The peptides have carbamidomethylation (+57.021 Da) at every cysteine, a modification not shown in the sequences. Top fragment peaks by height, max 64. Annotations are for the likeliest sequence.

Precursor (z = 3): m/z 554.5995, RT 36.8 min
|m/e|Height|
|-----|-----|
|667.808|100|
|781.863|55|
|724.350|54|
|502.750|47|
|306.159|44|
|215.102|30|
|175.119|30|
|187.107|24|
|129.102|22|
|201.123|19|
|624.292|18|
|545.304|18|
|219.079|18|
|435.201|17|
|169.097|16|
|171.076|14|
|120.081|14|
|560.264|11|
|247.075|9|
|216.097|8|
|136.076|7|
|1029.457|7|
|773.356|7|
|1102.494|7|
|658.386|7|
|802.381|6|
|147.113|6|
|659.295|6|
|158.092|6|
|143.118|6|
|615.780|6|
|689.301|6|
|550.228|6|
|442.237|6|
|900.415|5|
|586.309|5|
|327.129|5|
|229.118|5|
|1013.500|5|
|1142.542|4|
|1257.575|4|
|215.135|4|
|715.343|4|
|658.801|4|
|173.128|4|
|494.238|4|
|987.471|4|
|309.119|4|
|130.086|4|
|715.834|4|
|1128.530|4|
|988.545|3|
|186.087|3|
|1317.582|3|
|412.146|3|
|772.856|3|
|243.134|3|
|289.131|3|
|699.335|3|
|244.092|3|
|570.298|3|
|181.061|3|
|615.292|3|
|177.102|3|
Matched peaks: 175.12 (y1) | 306.16 (y2) | 435.20 (y3) | 550.23 (y4) | 502.75 (y8++) | 560.26 (y9++) | 624.29 (y10++) | 667.81 (y11++) | 724.35 (y12++) | 781.86 (y13++) | 215.10 (b2) | 158.09 (y1-NH3) | 289.13 (y2-NH3) | 689.30 (y5-NH3) | 802.38 (y6-NH3) | 987.47 (y8-NH3) | 494.24 (y8-NH3++) | 1102.49 (y9-NH3) | 615.29 (y10-H2O++) | 615.78 (y10-NH3++) | 1317.58 (y11-NH3) | 658.80 (y11-H2O++) | 659.30 (y11-NH3++) | 715.34 (y12-H2O++) | 715.83 (y12-NH3++) | 772.86 (y13-H2O++) | 773.36 (y13-NH3++) | 187.11 (a2) | 173.13 (IS-CO internal) | 186.09 (NA internal) | 201.12 (IS internal) | 216.10 (SQ internal) | 229.12 (DI internal) | 244.09 (QD internal)
Call: VDISQDNALRDEMR, 0.99
Formula: C66H112N22O26S | Calculated monoisotopic mass: 1660.7839 Da | Error: -4.3 ppm | Backbone bonds with an ion: 10 of 13 | Protein match: SH3 domain-binding glutamic acid-rich-like protein 3 (SH3BGRL3, Q9H299) | Position in protein: 38-51 | Observed mass: 1660.777 Da | Residues whose order the peaks leave open: N7-R10

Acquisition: The biological source of the sample is Homo sapiens. Sample conditions: clinical group: rheumatoid arthritis; material: CD4+ T cells; treatment: tocilizumab; time: 4 months; method: LC-MS/MS Q Exactive. Ions fragmented via HCD.